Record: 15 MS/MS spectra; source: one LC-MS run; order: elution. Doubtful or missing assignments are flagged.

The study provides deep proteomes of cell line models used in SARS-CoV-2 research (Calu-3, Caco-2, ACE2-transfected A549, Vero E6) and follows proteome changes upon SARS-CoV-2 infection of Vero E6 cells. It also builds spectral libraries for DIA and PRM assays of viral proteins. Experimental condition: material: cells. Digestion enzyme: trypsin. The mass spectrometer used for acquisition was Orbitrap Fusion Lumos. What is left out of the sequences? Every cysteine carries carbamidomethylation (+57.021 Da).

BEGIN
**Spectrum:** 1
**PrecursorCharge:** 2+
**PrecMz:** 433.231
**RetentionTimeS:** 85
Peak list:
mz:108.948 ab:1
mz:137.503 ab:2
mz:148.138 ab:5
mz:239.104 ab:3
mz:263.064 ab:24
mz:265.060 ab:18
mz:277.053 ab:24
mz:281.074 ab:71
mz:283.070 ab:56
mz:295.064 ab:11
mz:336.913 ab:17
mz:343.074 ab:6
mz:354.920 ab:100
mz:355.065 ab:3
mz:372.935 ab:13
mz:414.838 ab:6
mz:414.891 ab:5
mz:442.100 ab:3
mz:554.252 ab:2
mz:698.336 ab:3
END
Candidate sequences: none found

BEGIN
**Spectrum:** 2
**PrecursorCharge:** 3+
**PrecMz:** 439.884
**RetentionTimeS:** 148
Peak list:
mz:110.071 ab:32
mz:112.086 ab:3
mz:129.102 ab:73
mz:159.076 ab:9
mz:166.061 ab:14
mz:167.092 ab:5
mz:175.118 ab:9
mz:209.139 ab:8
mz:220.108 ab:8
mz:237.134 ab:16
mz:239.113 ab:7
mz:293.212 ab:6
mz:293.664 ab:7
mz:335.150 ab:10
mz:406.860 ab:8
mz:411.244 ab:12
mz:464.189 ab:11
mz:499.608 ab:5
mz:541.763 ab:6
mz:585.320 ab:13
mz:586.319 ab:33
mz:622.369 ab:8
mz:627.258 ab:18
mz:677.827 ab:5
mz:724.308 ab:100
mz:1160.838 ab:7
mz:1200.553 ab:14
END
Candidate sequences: {"VHTGAKPYECR": "near certain, 98%"}
Annotation:
y1+	175.12
y2+	335.15
y3+	464.19
y4+	627.26
y5+	724.31
y10+++	406.86
b2+	237.13
y10-H2O+	1200.55
a2+	209.14
internal TG	159.08
internal HT	239.11
immonium H	110.07
immonium R-NH3	112.09

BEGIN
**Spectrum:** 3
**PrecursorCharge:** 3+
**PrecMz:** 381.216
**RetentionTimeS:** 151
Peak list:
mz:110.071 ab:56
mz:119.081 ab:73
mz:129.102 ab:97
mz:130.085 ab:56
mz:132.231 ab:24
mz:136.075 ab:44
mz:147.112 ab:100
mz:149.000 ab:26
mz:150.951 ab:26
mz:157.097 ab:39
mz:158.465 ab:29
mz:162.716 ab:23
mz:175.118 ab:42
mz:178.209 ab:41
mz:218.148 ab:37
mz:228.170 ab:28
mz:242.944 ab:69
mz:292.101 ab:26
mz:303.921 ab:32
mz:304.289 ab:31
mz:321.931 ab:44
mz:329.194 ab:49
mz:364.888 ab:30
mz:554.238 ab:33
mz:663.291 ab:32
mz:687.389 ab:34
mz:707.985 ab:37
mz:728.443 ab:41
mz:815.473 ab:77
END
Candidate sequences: not identified

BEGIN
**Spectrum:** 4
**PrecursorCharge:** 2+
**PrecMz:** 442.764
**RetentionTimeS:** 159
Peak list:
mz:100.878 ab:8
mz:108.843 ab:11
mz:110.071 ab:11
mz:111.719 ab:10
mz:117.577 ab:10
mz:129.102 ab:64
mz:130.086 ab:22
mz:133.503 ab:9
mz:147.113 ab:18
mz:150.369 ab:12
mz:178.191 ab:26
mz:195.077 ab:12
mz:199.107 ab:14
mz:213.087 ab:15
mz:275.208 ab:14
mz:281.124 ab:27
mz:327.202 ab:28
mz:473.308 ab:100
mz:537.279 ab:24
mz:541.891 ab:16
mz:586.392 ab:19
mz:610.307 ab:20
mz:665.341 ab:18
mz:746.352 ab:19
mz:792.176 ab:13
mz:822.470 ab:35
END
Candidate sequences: no confident match

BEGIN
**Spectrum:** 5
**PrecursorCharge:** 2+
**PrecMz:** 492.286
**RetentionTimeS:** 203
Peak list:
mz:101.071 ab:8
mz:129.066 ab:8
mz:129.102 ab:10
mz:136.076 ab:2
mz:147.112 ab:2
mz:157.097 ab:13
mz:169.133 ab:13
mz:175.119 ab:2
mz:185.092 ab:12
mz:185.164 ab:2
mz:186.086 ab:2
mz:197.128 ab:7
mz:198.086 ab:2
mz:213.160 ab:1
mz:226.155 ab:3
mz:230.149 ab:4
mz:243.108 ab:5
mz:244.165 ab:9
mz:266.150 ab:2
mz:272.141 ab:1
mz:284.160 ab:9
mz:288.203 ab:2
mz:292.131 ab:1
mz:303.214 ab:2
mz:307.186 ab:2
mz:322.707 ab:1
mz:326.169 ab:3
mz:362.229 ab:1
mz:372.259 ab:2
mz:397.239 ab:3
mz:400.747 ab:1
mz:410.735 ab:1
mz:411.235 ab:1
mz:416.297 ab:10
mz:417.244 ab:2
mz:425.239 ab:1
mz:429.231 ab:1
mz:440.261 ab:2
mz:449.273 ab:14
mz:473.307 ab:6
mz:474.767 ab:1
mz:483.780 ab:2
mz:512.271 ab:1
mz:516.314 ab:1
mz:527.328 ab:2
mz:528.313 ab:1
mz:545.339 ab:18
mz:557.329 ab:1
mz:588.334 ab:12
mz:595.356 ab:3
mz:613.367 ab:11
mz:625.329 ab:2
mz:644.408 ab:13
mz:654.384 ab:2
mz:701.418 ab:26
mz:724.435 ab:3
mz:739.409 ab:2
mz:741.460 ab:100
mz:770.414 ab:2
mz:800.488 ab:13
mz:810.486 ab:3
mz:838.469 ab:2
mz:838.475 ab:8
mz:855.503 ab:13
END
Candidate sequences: none found
Several fragments fit a peptide of similar m/z: SPVLDTKPK, 2+, precursor 492.79. Ions: y1+ 147.11, b2+ 185.09, y2+ 244.17, b3+ 284.16, y3+ 372.26, y4+ 473.31, b5+ 512.27, y5+ 588.33, y6+ 701.42, y7+ 800.49, b8+ 838.47

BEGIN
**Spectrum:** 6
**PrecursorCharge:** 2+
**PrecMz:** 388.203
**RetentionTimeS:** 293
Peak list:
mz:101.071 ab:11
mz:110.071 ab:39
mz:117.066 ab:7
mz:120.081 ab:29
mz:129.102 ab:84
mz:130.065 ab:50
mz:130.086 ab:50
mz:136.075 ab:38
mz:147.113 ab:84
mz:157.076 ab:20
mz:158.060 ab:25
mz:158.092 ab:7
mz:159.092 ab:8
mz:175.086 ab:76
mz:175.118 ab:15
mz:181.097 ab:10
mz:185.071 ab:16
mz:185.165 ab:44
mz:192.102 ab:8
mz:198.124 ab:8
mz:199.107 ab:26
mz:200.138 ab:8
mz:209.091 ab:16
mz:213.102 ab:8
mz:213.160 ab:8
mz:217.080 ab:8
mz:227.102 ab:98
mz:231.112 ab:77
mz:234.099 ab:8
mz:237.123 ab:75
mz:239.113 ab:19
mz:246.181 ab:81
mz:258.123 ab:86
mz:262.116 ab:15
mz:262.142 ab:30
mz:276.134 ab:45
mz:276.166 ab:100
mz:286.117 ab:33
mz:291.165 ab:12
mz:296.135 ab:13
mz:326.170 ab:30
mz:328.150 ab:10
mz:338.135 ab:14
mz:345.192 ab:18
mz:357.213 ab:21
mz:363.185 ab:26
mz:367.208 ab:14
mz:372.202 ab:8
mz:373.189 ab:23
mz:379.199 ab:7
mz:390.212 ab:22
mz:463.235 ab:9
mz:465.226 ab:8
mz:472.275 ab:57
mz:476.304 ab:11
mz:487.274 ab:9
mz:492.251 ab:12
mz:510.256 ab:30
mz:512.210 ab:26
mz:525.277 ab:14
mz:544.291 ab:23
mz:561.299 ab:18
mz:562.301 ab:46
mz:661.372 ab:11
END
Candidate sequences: no reliable match

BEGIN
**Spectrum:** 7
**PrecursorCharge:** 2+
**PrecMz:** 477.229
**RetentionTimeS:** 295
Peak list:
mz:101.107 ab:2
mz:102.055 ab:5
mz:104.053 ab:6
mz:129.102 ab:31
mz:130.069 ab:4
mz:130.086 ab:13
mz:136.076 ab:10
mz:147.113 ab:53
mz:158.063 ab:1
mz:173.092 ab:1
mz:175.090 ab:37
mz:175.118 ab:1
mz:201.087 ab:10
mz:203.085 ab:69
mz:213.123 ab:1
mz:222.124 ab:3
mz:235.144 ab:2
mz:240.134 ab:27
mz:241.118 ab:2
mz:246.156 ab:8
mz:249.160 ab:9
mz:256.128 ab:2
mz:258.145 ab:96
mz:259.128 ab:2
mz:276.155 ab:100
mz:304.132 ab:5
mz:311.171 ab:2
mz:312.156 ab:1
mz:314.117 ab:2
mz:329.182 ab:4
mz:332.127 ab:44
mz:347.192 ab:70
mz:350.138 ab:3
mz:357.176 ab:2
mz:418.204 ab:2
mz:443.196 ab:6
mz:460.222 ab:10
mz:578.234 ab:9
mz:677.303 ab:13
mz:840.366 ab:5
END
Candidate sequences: no reliable match

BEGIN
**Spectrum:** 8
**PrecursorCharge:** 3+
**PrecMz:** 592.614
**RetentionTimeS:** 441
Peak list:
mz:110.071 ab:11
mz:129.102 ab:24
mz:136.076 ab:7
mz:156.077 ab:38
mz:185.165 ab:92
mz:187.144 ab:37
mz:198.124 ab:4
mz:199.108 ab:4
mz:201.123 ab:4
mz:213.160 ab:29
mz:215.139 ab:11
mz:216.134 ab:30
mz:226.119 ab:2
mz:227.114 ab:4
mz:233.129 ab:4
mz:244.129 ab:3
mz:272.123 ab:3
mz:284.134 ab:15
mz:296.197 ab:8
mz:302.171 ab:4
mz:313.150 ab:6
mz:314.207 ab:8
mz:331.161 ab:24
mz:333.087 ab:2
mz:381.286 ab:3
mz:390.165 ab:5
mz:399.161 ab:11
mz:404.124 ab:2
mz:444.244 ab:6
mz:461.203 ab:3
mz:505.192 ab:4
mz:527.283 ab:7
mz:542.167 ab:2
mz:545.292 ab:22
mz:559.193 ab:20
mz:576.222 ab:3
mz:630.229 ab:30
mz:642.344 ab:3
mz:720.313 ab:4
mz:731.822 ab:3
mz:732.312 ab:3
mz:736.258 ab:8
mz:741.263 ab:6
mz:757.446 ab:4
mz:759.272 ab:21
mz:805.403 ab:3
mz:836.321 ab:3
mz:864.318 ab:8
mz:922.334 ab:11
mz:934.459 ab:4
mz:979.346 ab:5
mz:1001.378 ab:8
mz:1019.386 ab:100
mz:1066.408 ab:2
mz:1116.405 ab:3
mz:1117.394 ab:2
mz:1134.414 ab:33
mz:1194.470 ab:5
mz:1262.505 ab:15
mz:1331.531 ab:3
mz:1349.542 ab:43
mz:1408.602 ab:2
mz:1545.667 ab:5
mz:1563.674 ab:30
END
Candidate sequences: not identified

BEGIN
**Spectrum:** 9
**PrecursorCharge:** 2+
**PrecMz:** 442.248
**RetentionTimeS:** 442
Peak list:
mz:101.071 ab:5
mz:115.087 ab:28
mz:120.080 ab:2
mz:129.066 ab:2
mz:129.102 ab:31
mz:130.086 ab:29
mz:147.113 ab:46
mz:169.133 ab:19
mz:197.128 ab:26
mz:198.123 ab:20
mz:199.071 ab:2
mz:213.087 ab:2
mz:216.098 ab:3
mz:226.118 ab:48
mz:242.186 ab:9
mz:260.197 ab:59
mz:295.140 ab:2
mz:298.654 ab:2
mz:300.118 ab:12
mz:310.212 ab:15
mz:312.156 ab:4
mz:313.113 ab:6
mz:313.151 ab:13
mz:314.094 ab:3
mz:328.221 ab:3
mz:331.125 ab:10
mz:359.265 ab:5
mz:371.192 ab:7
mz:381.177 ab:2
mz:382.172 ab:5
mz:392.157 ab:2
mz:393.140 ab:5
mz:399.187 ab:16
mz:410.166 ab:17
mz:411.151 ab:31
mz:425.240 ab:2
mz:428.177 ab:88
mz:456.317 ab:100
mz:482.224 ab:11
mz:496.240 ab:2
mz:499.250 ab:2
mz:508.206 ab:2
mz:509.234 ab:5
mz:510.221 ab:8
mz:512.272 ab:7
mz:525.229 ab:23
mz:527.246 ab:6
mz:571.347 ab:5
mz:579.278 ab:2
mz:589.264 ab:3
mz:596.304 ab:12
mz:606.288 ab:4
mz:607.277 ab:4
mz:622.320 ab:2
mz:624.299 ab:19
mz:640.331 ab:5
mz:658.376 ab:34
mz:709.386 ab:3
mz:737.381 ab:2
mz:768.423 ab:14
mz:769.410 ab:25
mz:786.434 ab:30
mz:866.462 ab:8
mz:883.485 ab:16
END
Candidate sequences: not identified

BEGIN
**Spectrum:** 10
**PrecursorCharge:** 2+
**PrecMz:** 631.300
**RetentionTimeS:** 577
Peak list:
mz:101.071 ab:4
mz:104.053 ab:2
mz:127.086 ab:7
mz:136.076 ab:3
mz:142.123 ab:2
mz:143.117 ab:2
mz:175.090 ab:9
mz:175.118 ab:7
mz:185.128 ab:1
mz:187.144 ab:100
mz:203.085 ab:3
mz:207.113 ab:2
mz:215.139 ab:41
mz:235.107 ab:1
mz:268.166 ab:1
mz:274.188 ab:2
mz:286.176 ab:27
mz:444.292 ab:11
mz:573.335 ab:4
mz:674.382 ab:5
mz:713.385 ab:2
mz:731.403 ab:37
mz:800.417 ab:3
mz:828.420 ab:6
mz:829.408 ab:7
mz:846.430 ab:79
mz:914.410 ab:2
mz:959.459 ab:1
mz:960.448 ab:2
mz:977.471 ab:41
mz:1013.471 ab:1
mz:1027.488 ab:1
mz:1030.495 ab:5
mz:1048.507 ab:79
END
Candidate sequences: no confident match

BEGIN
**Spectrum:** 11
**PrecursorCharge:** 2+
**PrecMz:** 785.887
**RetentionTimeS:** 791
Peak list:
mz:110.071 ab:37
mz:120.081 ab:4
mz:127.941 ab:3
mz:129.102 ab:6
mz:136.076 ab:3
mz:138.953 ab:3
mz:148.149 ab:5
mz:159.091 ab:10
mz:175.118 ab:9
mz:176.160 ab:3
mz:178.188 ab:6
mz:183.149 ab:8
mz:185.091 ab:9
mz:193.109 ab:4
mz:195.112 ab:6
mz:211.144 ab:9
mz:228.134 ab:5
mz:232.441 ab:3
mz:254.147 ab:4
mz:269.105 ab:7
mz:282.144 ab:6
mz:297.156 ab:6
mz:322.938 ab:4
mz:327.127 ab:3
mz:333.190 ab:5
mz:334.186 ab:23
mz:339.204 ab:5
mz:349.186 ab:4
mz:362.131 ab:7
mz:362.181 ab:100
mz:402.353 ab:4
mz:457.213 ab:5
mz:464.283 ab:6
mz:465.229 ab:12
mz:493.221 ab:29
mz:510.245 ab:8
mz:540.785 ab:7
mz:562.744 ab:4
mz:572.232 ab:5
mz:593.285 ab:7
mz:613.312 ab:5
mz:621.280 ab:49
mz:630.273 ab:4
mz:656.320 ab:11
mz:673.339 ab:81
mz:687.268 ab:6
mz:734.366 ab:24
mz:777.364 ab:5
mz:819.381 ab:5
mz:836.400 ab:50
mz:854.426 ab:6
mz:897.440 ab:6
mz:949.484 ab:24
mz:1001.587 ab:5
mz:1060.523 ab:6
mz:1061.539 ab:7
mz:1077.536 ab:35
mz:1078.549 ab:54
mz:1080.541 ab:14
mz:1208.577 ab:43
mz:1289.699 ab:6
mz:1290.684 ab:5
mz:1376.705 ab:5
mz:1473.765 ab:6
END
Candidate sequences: unknown

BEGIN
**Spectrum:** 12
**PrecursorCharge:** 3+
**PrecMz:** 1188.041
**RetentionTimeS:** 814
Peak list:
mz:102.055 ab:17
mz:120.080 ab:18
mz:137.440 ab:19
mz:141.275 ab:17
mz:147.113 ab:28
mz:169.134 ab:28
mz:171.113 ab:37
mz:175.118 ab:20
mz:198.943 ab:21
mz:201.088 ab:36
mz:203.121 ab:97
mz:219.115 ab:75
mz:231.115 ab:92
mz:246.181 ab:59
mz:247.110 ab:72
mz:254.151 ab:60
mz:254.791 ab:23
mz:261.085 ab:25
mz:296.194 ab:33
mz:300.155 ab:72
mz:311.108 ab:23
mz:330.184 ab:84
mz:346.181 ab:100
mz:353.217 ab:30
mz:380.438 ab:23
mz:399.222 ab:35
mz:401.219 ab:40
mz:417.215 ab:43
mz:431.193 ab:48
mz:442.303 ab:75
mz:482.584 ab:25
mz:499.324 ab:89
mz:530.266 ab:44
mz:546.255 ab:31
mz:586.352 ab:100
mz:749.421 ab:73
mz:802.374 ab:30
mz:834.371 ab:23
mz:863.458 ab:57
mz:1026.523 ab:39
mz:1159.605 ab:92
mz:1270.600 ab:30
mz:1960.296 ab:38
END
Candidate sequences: not identified

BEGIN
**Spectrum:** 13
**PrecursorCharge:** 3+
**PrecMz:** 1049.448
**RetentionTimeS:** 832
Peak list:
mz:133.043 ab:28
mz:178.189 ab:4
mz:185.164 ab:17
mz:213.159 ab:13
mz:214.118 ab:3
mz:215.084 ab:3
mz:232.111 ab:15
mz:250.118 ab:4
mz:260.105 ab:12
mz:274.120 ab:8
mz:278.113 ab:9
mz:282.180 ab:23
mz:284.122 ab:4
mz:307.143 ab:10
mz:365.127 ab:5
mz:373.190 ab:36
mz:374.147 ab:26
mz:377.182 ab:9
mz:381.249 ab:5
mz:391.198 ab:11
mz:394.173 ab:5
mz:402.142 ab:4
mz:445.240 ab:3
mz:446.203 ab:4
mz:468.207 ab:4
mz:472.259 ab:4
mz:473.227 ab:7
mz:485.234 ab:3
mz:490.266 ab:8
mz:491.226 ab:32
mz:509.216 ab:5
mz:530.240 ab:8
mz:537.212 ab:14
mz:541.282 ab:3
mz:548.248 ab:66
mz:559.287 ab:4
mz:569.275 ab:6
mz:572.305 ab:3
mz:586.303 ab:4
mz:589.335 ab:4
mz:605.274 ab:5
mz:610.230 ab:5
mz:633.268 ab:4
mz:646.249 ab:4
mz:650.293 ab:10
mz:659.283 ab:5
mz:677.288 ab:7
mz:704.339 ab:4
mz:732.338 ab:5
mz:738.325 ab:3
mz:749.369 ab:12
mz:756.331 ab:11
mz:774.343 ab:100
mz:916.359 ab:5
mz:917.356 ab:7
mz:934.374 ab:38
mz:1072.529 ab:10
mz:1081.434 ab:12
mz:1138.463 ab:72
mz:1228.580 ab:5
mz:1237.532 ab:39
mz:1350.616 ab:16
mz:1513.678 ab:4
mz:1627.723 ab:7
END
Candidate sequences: unidentified

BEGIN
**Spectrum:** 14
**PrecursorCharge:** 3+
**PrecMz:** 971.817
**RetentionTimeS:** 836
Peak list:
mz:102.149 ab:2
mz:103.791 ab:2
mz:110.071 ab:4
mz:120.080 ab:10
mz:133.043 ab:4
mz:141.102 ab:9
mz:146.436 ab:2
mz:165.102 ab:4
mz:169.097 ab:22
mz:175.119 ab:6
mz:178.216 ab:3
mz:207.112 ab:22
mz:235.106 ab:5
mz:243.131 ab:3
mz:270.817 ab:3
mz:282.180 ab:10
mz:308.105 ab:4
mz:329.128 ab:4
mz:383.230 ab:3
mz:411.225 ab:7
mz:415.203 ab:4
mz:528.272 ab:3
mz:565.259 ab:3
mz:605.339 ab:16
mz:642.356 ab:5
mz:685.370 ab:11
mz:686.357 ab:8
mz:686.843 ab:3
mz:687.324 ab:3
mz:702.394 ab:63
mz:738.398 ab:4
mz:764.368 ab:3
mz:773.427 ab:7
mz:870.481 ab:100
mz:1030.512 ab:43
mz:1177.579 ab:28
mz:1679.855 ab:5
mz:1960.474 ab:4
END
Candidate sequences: {"SFPALENLGPAHSSNTLFCPAPPGYLR": "very likely, 90%"}
Annotation:
y1+	175.12
y5+	605.34
y6+	702.39
y7+	773.43
y8+	870.48
y9+	1030.51
y10+	1177.58
b2+	235.11
y6-NH3+	685.37
a2+	207.11
internal PA-CO	141.10
internal PA	169.10
internal PAL	282.18
internal FC	308.11
internal CPA	329.13
internal PALE	411.23
immonium H	110.07
immonium F	120.08
immonium C(cam)	133.04

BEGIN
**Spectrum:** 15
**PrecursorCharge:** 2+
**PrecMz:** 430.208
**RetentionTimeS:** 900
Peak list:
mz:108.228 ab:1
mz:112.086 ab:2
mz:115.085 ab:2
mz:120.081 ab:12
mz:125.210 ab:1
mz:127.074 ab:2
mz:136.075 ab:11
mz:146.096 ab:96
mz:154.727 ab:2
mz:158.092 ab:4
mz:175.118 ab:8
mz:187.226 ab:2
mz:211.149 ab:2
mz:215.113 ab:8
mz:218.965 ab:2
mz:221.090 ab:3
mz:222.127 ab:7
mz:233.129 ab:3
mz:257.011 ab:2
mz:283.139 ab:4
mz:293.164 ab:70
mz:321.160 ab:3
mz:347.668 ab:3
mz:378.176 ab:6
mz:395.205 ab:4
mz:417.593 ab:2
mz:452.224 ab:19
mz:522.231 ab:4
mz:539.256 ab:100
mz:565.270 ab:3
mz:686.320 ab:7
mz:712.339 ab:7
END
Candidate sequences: unassigned